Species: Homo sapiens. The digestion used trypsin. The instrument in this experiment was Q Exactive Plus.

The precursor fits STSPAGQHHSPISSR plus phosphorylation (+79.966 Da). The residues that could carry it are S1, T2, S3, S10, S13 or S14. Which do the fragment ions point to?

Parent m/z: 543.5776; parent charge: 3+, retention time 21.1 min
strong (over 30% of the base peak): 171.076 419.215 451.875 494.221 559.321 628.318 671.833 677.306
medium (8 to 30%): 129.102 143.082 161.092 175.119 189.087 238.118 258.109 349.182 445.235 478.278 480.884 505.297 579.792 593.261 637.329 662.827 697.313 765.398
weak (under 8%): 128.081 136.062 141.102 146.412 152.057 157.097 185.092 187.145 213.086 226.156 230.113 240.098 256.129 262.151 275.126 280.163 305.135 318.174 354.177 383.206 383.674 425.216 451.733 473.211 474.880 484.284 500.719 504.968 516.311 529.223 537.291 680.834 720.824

The modification is on S10: STSPAGQHHS[Phospho]PISSR. Supporting ion data: y5²⁺ at 280.163, y3 at 349.182 and y5 at 559.321. Fit: S10, not S13. S10 accounts for y5²⁺ at 280.163, y3 at 349.182 and y5 at 559.321, which S14 cannot do. The site that agrees with y8²⁺ at 500.719, y10²⁺ at 593.261 and y12²⁺ at 677.306 is S10 and not S3.

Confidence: confident, 99%
Ion assignments: 175.12 = y1; 262.15 = y2; 349.18 = y3; 559.32 = y5; 280.16 = y5²⁺; 500.72 = y8²⁺; 593.26 = y10²⁺; 677.31 = y12²⁺; 451.88 = y12³⁺; 720.82 = y13²⁺; 480.88 = y13³⁺; 189.09 = b2; 383.67 = b8²⁺; 445.24 = y4-NH3; 765.40 = y7-H3PO4; 383.21 = y7-H3PO4²⁺; 451.73 = y8-H3PO4²⁺; 579.79 = y11-H3PO4²⁺; 628.32 = y12-H3PO4²⁺; 671.83 = y13-H3PO4²⁺; 171.08 = b2-H2O; 258.11 = b3-H2O; 161.09 = a2; 157.10 = int SP-CO; 185.09 = int SP; 238.12 = int SPA-H2O; 256.13 = int SPA; 275.13 = int HH; 354.18 = int PAGQ